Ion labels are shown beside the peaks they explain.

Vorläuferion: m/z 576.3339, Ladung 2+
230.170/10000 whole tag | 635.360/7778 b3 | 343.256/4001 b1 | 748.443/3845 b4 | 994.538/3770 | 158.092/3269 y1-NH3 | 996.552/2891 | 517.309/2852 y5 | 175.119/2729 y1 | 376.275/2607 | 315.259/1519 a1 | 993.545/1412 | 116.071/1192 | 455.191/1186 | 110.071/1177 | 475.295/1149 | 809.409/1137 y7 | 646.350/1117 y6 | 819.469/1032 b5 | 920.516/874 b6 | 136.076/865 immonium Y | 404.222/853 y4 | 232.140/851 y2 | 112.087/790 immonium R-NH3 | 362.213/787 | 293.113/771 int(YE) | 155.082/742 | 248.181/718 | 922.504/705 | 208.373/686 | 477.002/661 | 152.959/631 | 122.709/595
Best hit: [TMT6plex]-LYELATGR, 99%
Mods: a TMT 6/10/11-plex tag on the N-terminus
Elemental formula: C49[13C]4H87N12[15N]O15
Calculated monoisotopic mass: 1150.6549 Da
Precursor error: -1.4 ppm
Explained intensity: 68%
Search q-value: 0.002
Taxon: Homo sapiens
Observed mass: 1150.653 Da
Peptide ends: one end was not made by the enzyme

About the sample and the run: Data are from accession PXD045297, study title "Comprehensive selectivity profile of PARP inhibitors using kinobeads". The origin of the sample is Homo sapiens. Sample details: material: lysate mix of HEK293, K-562, HepG2 cells and placenta; method: kinobeads pull-down, TMT labelled. Digestion of the proteins employed trypsin.